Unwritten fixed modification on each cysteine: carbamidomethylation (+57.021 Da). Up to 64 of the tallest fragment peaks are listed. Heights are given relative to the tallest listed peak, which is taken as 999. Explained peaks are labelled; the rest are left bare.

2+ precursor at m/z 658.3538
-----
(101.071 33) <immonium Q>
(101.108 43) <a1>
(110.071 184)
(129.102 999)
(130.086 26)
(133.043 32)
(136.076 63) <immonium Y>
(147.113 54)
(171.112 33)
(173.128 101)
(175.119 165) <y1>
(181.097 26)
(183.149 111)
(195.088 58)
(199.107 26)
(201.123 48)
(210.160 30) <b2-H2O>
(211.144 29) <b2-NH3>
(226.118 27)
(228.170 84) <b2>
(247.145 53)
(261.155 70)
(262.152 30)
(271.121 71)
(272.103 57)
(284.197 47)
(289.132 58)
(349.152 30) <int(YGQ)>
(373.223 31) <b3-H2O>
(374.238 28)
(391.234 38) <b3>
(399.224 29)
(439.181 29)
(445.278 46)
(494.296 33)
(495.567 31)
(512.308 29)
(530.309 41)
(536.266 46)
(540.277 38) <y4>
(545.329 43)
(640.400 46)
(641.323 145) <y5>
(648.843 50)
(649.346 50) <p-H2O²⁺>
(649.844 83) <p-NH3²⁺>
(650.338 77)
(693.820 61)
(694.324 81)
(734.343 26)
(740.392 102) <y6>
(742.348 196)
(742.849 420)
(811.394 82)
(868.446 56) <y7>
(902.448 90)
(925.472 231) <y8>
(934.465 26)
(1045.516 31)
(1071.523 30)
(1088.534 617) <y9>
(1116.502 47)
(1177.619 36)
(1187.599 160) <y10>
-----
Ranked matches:
* KVYGQVTTTYR (confident, 99%)
Elemental formula: C59H94N16O18 | Mass error: -0.1 ppm | Explained intensity: 35% | Backbone bonds with an ion: 8 of 10 | Source protein: Phosrestin-1 (A0A7M7GE38) | Location: 59-69 | Organism: Nasonia vitripennis | Precursor neutral mass: 1314.693 Da | Stretches of unproven order: T8-Y10

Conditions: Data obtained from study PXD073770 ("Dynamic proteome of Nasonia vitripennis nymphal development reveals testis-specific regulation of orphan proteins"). The origin of the sample is Nasonia vitripennis. The proteins underwent trypsin digestion. Instrument: Q Exactive HF.